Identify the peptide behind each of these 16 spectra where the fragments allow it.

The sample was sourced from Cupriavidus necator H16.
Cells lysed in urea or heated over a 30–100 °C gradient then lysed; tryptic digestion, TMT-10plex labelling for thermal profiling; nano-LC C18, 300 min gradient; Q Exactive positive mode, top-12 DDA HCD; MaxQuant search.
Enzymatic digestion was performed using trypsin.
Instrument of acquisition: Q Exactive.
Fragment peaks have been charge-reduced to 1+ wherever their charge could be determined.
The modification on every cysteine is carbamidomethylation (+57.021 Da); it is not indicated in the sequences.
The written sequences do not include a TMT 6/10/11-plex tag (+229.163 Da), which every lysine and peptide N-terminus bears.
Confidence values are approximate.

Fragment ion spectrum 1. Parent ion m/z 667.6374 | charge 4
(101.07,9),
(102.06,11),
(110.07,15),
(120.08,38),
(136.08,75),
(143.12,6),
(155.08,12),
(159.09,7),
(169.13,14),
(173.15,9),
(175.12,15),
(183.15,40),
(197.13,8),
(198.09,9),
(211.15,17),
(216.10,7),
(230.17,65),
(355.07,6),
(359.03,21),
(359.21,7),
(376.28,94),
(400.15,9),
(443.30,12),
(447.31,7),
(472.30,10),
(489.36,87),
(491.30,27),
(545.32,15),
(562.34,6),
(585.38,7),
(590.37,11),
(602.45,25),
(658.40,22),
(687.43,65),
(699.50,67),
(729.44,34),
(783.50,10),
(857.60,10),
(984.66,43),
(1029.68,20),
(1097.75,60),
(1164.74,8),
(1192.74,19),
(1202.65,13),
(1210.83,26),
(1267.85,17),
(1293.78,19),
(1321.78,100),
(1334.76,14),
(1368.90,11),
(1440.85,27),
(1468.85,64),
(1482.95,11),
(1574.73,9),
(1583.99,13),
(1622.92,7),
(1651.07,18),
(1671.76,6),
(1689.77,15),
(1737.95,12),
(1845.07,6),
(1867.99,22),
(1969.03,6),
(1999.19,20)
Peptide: none found
Neutral mass: 2666.520 Da

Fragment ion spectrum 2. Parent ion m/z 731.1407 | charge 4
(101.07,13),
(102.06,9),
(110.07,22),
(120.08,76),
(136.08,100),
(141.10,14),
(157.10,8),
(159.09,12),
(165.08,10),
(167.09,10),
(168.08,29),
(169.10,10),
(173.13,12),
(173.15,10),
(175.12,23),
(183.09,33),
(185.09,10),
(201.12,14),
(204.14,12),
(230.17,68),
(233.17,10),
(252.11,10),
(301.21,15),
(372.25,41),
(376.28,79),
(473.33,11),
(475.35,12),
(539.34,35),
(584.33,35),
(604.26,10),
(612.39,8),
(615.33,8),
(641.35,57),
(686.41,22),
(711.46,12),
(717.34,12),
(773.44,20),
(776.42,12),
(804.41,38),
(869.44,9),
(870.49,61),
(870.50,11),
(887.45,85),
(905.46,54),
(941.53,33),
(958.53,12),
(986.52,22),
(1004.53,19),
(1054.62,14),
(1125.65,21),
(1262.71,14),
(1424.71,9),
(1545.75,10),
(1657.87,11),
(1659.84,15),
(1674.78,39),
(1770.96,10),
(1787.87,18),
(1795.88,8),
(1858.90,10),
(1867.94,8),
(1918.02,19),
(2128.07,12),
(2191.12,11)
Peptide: no confident match
Neutral mass: 2920.534 Da

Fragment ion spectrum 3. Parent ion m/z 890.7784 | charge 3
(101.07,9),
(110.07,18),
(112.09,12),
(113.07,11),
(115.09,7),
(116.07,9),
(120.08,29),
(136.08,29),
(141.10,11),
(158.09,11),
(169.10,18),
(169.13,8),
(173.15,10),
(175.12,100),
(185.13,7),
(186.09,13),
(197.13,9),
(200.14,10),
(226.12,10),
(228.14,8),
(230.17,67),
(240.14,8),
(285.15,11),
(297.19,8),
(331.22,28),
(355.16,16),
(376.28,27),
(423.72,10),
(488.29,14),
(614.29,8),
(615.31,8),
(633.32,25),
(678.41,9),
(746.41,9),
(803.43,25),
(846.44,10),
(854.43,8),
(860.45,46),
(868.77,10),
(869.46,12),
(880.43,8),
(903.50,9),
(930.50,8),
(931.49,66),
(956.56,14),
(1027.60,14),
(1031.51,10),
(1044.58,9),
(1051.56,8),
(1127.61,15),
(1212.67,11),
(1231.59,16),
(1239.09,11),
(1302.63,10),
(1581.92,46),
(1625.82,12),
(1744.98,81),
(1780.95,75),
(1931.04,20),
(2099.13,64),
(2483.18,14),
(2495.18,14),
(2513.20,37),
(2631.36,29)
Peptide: none found
Neutral mass: 2669.313 Da

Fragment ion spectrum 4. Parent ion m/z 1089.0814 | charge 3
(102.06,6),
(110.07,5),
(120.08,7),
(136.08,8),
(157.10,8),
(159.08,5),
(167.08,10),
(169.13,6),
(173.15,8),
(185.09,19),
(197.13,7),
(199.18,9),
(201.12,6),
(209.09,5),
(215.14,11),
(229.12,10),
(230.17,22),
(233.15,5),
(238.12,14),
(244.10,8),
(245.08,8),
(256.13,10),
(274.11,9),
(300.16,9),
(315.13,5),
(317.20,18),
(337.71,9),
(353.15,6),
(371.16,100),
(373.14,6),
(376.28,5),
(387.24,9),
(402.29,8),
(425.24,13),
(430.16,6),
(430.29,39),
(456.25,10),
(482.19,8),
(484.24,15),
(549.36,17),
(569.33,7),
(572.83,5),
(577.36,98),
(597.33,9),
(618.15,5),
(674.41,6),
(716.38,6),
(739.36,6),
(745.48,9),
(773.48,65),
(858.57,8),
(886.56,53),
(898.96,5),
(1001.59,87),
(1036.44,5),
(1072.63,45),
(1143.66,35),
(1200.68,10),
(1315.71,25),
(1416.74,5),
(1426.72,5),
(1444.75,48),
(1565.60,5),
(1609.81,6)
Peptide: no confident match
Neutral mass: 3264.222 Da

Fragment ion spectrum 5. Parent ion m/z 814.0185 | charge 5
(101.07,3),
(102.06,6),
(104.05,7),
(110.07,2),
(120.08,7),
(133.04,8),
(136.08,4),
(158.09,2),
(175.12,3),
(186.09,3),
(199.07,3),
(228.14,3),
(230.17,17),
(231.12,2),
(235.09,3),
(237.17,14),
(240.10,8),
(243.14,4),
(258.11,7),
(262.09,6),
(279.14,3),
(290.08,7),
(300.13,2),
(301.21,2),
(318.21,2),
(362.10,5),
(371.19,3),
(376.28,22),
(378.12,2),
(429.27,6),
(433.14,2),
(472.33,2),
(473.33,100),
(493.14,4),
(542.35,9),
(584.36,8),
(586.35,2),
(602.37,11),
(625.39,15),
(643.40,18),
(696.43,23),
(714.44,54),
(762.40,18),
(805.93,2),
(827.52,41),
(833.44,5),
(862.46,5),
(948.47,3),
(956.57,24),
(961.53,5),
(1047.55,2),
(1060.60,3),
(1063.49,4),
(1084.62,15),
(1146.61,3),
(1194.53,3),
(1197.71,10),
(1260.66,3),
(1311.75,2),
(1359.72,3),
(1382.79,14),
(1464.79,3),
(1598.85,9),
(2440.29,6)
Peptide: AGALTAIEQLNANGGAGGNKFEVVMMDDACEPK
Posterior probability: 0.99
Close rivals: none found
Calculated monoisotopic mass: 4065.0578 Da; Bonds covered: 19 of 32; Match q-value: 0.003; Organism: Cupriavidus necator; Neutral mass: 4065.056 Da
Fragment assignments:
mz,ion
376.28,y1
473.33,y2
237.17,y2^2
602.37,y3
762.40,y4
833.44,y5
948.47,y6
1063.49,y7
1194.53,y8
301.21,b1
429.27,b3
542.35,b4
643.40,b5
714.44,b6
827.52,b7
956.57,b8
1084.62,b9
1197.71,b10
1311.75,b11
1382.79,b12
584.36,y3-H2O
625.39,b5-H2O
696.43,b6-H2O
158.09,NA-CO internal
186.09,NA internal
228.14,LN internal
231.12,VM internal
240.10,EQ-H2O internal
243.14,IE internal
258.11,EQ internal
262.09,CE-CO internal
290.08,CE internal
300.13,NAN internal
362.10,MDD internal
371.19,IEQ internal
378.12,MMD internal
433.14,MDDA internal
493.14,MMDD internal
586.35,GGNK internal
101.07,immonium Q
102.06,immonium E
104.05,immonium M
120.08,immonium F
133.04,immonium C(cam)
230.17,tag ion

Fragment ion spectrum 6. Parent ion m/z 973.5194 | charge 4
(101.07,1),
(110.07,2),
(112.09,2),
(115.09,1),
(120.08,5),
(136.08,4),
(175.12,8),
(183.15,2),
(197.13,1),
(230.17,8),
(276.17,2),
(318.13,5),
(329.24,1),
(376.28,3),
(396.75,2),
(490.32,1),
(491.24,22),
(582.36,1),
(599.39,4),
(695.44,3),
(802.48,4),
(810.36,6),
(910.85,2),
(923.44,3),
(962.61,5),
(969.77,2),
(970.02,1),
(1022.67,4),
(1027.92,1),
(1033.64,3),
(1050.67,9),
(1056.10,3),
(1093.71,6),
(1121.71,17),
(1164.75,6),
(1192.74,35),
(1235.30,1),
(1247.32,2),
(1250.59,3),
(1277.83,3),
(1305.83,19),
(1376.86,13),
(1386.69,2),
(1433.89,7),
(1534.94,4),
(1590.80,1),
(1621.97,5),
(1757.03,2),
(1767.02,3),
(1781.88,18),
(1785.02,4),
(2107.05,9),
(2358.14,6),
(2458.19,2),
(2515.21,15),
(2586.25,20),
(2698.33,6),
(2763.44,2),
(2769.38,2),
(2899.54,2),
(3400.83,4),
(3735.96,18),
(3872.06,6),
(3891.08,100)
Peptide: VNRLPLGAAALAGTSYPIDREFVAQQLGFDGVCR
Posterior probability: 0.99
Close rivals: none found
Calculated monoisotopic mass: 3890.0464 Da; Bonds covered: 18 of 33; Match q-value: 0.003; Organism: Cupriavidus necator; Neutral mass: 3890.048 Da
Fragment assignments:
mz,ion
175.12,y1
491.24,y4
810.36,y7
923.44,y8
1250.59,y11
1781.88,y15
2107.05,y18
2458.19,y21
2515.21,y22
2586.25,y23
329.24,b1
599.39,b3
490.32,b7^2
1050.67,b8
1121.71,b9
1192.74,b10
1305.83,b11
1376.86,b12
1433.89,b13
1534.94,b14
1621.97,b15
1785.02,b16
1027.92,b27^3
3400.83,b30
318.13,y2-NH3
582.36,b3-NH3
695.44,b4-NH3
396.75,b5-NH3^2
962.61,b7-NH3
1033.64,b8-NH3
802.48,b15-H2O^2
1767.02,b16-H2O
1022.67,a8
1093.71,a9
1164.75,a10
1277.83,a11
1757.03,a16
3891.08,prec
101.07,immonium Q
112.09,immonium R-NH3
120.08,immonium F
136.08,immonium Y
230.17,tag ion

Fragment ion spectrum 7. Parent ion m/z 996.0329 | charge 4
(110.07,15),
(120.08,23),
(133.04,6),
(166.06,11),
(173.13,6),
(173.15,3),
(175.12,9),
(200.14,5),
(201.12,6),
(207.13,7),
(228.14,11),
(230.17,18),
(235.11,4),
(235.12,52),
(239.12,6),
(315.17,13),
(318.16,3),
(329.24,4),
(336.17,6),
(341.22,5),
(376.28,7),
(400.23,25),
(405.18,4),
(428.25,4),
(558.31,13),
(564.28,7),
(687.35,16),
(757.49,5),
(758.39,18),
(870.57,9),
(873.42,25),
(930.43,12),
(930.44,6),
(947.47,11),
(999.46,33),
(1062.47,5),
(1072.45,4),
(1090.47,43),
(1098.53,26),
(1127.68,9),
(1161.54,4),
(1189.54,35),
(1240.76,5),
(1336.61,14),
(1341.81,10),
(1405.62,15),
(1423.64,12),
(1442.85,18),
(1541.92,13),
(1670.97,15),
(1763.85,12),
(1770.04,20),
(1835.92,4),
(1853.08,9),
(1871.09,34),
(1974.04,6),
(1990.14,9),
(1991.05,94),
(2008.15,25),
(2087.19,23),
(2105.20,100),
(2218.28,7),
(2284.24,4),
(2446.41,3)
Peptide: VNDEADGCVFSINLIPHTVEVTTLQELKPGAR
Posterior probability: 0.99
Close rivals: none found
Calculated monoisotopic mass: 3980.1083 Da; Bonds covered: 25 of 31; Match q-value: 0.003; Organism: Cupriavidus necator; Neutral mass: 3980.102 Da
Fragment assignments:
mz,ion
175.12,y1
400.23,y4
757.49,y5
870.57,y6
1127.68,y8
1240.76,y9
1341.81,y10
1442.85,y11
1541.92,y12
1670.97,y13
1770.04,y14
1871.09,y15
2008.15,y16
2105.20,y17
2218.28,y18
329.24,b1
558.31,b3
687.35,b4
758.39,b5
873.42,b6
930.43,b7
1090.47,b8
1189.54,b9
1336.61,b10
1423.64,b11
1763.85,b14
1853.08,y15-H2O
1990.14,y16-H2O
2087.19,y17-H2O
1072.45,b8-H2O
1405.62,b11-H2O
1062.47,a8
1161.54,a9
173.13,SI-CO internal
200.14,IN-CO internal
201.12,SI internal
207.13,PH-CO internal
228.14,IN internal
235.11,FS internal
235.12,PH internal
239.12,HT internal
315.17,SIN internal
318.16,PHT-H2O internal
336.17,PHT internal
341.22,INL internal
428.25,SINL internal
564.28,PHTVE internal
110.07,immonium H
120.08,immonium F
133.04,immonium C(cam)
230.17,tag ion

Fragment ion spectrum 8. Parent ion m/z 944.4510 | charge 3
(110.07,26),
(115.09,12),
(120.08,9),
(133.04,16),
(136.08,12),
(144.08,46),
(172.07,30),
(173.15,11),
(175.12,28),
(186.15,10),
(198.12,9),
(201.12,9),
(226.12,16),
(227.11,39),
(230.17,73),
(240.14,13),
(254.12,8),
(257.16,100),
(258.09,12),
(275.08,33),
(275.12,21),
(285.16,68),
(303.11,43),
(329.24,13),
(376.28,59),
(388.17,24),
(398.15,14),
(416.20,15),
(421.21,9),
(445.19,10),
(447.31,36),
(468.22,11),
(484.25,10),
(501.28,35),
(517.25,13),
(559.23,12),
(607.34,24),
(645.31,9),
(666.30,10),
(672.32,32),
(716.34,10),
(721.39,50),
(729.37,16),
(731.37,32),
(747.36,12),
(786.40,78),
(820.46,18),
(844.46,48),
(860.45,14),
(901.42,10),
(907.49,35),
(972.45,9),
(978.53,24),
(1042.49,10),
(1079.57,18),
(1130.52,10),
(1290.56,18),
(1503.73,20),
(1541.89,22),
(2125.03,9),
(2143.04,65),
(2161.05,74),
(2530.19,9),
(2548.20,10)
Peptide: no reliable match
Neutral mass: 2830.331 Da

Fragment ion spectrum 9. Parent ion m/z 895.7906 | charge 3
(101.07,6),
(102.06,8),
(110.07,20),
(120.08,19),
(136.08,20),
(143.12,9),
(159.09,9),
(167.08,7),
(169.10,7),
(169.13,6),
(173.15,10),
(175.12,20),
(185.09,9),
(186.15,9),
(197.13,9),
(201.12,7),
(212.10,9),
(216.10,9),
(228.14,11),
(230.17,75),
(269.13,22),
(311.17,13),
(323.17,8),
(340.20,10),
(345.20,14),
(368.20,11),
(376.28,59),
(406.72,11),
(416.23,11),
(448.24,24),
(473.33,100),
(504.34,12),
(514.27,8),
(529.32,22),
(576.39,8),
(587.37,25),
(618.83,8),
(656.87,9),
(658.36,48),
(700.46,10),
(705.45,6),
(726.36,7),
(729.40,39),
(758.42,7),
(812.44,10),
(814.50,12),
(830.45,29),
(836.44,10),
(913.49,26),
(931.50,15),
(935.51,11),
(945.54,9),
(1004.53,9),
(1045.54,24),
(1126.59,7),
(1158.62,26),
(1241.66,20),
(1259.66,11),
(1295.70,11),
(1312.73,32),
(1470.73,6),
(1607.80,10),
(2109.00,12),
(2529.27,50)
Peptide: not identified
Neutral mass: 2684.350 Da

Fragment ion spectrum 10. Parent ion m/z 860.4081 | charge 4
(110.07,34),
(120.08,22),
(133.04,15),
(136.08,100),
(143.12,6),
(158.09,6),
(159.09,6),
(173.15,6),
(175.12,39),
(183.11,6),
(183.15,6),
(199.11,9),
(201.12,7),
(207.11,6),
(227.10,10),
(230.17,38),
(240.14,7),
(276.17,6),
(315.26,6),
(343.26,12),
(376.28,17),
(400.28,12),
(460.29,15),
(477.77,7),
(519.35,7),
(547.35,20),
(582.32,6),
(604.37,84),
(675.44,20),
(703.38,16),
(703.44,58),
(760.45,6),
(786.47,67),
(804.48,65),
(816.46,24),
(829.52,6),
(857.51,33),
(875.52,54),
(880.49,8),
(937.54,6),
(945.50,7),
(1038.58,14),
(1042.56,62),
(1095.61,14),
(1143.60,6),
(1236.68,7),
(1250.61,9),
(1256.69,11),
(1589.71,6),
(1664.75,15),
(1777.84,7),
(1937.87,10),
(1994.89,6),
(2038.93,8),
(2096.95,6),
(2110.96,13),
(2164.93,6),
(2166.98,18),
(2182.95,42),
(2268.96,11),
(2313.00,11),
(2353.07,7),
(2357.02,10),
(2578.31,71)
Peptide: WEPADTLGWQTM[+15.9949]MAWDLGGNWTQETLR
Posterior probability: 0.30
Close rivals: WEPADTLGWQTMM[+15.9949]AWDLGGNWTQETLR (0.15)
Too few site-determining ions to place the modification firmly.
Neutral mass: 3437.603 Da
Fragment assignments (first sequence):
mz,ion
175.12,y1
1777.84,y15
1042.56,b7
2164.93,b16
158.09,y1-NH3
159.09,immonium W
230.17,tag ion

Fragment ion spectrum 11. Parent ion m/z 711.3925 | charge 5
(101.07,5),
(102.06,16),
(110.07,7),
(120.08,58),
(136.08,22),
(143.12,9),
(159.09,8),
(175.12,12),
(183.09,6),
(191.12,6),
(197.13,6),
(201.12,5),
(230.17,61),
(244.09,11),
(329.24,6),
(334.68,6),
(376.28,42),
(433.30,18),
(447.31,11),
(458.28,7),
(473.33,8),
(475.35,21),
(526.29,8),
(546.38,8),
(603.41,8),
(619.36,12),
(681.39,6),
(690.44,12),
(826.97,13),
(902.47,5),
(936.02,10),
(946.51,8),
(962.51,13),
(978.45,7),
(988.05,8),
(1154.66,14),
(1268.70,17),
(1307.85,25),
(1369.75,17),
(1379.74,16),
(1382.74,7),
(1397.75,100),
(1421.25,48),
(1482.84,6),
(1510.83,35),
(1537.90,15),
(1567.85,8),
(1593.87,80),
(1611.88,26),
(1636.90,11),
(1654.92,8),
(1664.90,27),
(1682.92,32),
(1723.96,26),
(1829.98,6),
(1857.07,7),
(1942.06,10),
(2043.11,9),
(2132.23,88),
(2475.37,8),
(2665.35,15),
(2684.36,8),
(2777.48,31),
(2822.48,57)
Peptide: unidentified
Neutral mass: 3551.926 Da

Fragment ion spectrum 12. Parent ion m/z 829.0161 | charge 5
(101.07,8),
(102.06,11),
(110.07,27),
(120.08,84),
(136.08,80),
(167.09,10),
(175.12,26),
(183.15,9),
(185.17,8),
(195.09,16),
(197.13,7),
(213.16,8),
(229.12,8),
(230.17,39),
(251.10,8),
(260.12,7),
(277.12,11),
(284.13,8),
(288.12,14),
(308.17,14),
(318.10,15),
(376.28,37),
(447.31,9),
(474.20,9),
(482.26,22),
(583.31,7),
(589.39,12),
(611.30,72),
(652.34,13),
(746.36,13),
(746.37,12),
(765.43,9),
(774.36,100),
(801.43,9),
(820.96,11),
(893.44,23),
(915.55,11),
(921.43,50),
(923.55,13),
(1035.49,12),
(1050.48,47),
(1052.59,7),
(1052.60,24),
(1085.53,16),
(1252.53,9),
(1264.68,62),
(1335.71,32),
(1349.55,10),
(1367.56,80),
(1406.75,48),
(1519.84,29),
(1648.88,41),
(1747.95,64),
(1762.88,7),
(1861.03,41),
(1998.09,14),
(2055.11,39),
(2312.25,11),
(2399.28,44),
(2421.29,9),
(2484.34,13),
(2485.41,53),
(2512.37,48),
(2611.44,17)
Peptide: HDEYFESDDYVLSSAVGHLVEIAAPDEYEVKR
Posterior probability: 0.99
Close rivals: none found
Calculated monoisotopic mass: 4140.0370 Da; Bonds covered: 23 of 31; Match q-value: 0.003; Organism: Cupriavidus necator; Neutral mass: 4140.044 Da
Fragment assignments:
mz,ion
175.12,y1
923.55,y5
1052.60,y6
1264.68,y8
1335.71,y9
1406.75,y10
1519.84,y11
1648.88,y12
1747.95,y13
1861.03,y14
1998.09,y15
2055.11,y16
2312.25,y19
2399.28,y20
2512.37,y21
2611.44,y22
482.26,b2
611.30,b3
774.36,b4
921.43,b5
1050.48,b6
1252.53,b8
1367.56,b9
1349.55,b9-H2O
583.31,a3
746.37,a4
893.44,a5
167.09,GH-CO internal
185.17,VL-CO internal
195.09,GH internal
213.16,VL internal
229.12,VE internal
277.12,FE internal
284.13,APD internal
308.17,GHL internal
318.10,SDD internal
102.06,immonium E
110.07,immonium H
120.08,immonium F
136.08,immonium Y
230.17,tag ion

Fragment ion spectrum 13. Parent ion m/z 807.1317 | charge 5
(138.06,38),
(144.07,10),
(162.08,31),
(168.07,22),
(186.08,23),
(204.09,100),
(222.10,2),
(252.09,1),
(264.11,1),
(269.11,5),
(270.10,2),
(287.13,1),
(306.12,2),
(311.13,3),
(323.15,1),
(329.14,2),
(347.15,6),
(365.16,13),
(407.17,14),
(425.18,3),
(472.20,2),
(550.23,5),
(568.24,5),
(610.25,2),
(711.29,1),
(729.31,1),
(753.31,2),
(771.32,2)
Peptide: no peptide assigned
Neutral mass: 4030.622 Da

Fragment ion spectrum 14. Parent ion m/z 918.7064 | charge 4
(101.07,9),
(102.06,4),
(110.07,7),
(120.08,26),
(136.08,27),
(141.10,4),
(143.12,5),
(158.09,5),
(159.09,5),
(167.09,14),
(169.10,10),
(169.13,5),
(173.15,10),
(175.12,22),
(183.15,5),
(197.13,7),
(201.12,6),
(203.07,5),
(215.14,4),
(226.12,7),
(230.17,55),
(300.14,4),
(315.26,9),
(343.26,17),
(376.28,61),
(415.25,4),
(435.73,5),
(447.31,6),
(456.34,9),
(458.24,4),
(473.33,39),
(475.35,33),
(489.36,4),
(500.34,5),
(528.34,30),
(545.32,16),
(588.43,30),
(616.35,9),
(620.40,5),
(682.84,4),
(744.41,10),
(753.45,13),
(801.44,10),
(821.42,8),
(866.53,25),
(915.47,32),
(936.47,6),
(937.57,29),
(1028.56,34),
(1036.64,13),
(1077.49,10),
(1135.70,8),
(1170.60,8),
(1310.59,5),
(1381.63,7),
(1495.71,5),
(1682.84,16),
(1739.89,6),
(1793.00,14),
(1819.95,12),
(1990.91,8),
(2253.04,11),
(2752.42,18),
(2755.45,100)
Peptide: ANGQSVEHHAEFLLACFCEERRDGRPK
Posterior probability: 0.60
Close rivals: none found
Neutral mass: 3670.796 Da
Fragment assignments:
mz,ion
376.28,y1
473.33,y2
415.25,b2
915.47,b7
101.07,immonium Q
102.06,immonium E
110.07,immonium H
120.08,immonium F
230.17,tag ion

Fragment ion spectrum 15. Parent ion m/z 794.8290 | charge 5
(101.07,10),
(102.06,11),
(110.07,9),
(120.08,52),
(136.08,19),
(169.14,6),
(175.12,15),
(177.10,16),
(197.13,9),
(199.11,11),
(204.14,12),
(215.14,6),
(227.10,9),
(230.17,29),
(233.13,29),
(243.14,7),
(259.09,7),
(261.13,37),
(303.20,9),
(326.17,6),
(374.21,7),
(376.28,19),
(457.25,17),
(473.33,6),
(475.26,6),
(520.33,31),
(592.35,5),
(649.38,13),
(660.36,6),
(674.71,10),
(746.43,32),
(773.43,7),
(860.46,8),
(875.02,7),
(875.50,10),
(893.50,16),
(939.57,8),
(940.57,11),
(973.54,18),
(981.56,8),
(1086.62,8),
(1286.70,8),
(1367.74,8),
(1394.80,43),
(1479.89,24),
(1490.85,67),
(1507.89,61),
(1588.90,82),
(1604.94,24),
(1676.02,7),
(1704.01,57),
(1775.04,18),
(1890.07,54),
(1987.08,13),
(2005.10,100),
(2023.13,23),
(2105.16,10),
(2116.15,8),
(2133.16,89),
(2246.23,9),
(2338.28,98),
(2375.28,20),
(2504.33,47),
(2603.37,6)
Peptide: KFRDQFNLPVADDQLEEVPYITFPEGSK
Posterior probability: 0.50
Close rivals: KFRDQFNIPVADDQLEEVPYITFPEGSK (0.50)
These differ only by I and L, which have the same mass.
Neutral mass: 3969.109 Da
Fragment assignments (first sequence):
mz,ion
376.28,y1
520.33,y3
649.38,y4
746.43,y5
893.50,y6
1367.74,y10
1394.80,b7
1507.89,b8
1604.94,b9
1704.01,b10
1775.04,b11
592.35,b11^3
1890.07,b12
2005.10,b13
2133.16,b14
2246.23,b15
2375.28,b16
2504.33,b17
1490.85,b8-NH3
1987.08,b13-H2O
2116.15,b14-NH3
1479.89,a8
1676.02,a10
2105.16,a14
169.14,PV-CO internal
197.13,PV internal
199.11,PE-CO internal
215.14,IT internal
227.10,PE internal
233.13,PY-CO internal
243.14,LE internal
259.09,EE internal
261.13,PY internal
326.17,EVP internal
374.21,PYI internal
475.26,PYIT internal
101.07,immonium Q
102.06,immonium E
120.08,immonium F
136.08,immonium Y
230.17,tag ion

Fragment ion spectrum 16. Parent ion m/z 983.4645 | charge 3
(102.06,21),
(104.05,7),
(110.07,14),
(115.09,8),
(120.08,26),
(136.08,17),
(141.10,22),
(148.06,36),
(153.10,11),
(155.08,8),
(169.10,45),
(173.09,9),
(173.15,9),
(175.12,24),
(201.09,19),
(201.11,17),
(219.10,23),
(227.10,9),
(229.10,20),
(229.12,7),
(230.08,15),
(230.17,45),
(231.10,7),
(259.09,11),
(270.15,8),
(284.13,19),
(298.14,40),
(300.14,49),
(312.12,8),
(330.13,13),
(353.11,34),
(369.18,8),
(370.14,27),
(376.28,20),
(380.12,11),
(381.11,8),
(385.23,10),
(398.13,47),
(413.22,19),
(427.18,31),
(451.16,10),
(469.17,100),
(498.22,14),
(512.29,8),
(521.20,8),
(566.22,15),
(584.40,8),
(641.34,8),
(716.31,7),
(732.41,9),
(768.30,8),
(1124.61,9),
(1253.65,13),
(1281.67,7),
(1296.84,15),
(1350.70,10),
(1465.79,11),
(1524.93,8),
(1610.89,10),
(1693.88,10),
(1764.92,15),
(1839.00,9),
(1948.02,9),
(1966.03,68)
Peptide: unassigned
Neutral mass: 2947.372 Da